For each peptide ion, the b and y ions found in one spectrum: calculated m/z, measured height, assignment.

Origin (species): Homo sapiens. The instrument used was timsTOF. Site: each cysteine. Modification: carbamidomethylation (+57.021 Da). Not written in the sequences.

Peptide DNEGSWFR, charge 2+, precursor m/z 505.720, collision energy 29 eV
(230.08, 24) = b2
(322.19, 36) = y2
(359.12, 9) = b3
(508.27, 36) = y3
(595.30, 52) = y4
(652.32, 100) = y5
(781.36, 83) = y6

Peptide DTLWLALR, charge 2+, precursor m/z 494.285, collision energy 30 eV
(288.20, 19) = y2
(330.17, 21) = b3
(359.24, 50) = y3
(472.32, 100) = y4
(516.25, 14) = b4

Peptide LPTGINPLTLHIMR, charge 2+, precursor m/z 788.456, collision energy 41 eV
(312.19, 35) = b3
(369.21, 44) = b4
(419.24, 56) = y3
(482.30, 76) = b5
(556.30, 27) = y4
(596.34, 73) = b6
(669.39, 32) = y5
(693.39, 100) = b7
(770.43, 57) = y6
(806.48, 64) = b8
(883.52, 15) = y7
(980.57, 55) = y8
(1094.61, 39) = y9
(1207.70, 43) = y10
(1264.72, 20) = y11
(1365.77, 33) = y12

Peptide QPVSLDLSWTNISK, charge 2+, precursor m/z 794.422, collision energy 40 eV
(226.12, 100) = b2
(412.22, 86) = b4
(562.32, 65) = y5
(835.43, 62) = y7
(948.51, 52) = y8
(1063.54, 67) = y9
(1176.63, 84) = y10
(1263.66, 30) = y11

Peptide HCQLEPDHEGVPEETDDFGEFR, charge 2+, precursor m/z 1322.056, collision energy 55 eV
(298.10, 27) = b2
(322.19, 27) = y2
(655.32, 34) = y5
(668.28, 68) = b5
(880.36, 100) = b7
(1497.65, 33) = y13

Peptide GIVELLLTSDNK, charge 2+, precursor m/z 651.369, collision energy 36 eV
(399.22, 38) = b4
(463.21, 37) = y4
(512.31, 16) = b5
(564.26, 51) = y5
(677.35, 38) = y6
(790.43, 41) = y7
(903.51, 100) = y8
(1032.56, 7) = y9

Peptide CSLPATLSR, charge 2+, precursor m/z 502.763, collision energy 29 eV
(175.12, 14) = y1
(248.07, 20) = b2
(262.15, 13) = y2
(361.15, 15) = b3
(375.24, 17) = y3
(476.28, 28) = y4
(547.32, 30) = y5
(644.37, 100) = y6
(757.46, 32) = y7
(844.49, 15) = y8

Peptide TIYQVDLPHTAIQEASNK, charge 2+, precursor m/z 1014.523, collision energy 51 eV
(378.20, 100) = b3
(419.22, 99) = y4
(676.33, 75) = y6
(789.41, 32) = y7
(833.44, 53) = b7

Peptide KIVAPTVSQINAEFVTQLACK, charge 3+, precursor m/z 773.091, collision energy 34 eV
(307.14, 45) = y2
(341.25, 24) = b3
(378.18, 38) = y3
(412.29, 54) = b4
(491.26, 16) = y4
(519.32, 49) = b10(2+)
(576.34, 33) = b11(2+)
(610.39, 34) = b6
(611.86, 90) = b12(2+)
(619.32, 39) = y5
(676.38, 100) = b13(2+)
(697.36, 49) = y12(2+)
(709.46, 47) = b7
(720.37, 51) = y6
(796.49, 8) = b8
(799.45, 40) = b15(2+)
(819.44, 40) = y7
(854.44, 62) = y15(2+)
(924.55, 94) = b9
(953.49, 78) = y17(2+)
(966.51, 52) = y8
(970.55, 39) = b18(2+)
(1037.64, 40) = b10
(1095.55, 37) = y9
(1151.68, 14) = b11
(1166.59, 47) = y10
(1222.72, 33) = b12
(1280.63, 18) = y11

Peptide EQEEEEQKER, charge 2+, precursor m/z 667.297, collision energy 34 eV
(304.16, 100) = y2
(387.15, 62) = b3
(432.26, 72) = y3
(560.32, 87) = y4
(689.36, 47) = y5
(774.28, 31) = b6
(818.40, 59) = y6
(947.44, 64) = y7
(1076.49, 87) = y8
(1159.47, 75) = b9

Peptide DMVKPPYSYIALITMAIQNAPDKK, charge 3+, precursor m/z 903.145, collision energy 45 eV
(416.21, 83) = b7(2+)
(672.37, 100) = y6
(913.51, 95) = y8
(918.44, 44) = b8
(984.55, 62) = y9
(1081.50, 59) = b9
(1115.59, 65) = y10
(1117.60, 55) = y20(2+)
(1216.64, 72) = y11
(1265.62, 85) = b11
(1378.71, 24) = b12